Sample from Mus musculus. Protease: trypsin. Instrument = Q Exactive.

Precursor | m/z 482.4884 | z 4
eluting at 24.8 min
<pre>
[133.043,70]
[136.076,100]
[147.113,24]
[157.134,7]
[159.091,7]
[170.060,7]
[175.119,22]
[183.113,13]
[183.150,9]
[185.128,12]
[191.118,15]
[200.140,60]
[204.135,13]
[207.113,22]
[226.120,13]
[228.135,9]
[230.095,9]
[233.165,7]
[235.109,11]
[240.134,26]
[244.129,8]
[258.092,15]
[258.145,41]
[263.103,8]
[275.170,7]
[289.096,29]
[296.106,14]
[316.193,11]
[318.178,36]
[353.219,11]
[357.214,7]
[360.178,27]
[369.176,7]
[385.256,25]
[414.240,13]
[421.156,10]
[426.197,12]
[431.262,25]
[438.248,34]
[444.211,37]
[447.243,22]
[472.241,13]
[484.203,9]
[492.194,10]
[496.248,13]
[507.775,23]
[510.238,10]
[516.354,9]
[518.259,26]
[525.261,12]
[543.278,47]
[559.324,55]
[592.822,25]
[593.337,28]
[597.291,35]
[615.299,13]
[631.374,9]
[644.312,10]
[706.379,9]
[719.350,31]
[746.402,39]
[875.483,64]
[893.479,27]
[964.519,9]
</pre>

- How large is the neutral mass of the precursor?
  That works out to 1925.924 Da: (m/z − 1.00728) × 4.

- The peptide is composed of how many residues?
  A total of 16 residues.

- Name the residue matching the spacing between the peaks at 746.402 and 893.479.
  The gap amounts to 147.077; the matching residue is phenylalanine (F) at residue mass 147.068.

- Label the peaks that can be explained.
  147.113: y(1), 275.170: y(2), 516.354: y(4), 631.374: y(5), 316.193: y(5)++, 746.402: y(6), 893.479: y(7), 447.243: y(7)++, 964.519: y(8), 644.312: y(10)++, 444.211: b(4), 543.278: b(5), 258.145: y(2)-NH3, 426.197: b(4)-H2O, 525.261: b(5)-H2O, 357.214: internal KEV, 421.156: internal PC(+57.02)Y, 472.241: internal DKEV, 492.194: internal PC(+57.02)YA, 133.043: immonium C(cam), 136.076: immonium Y

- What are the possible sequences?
  ADKEVPC(+57.02)YAFDDKLQK, 0.99

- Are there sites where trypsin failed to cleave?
  Cleavage did not occur after K3 and K13; the total is 2.

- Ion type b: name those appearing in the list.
  b4 and b5.

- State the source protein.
  Cation-independent mannose-6-phosphate receptor (Igf2r, Q07113), residues 163 to 178.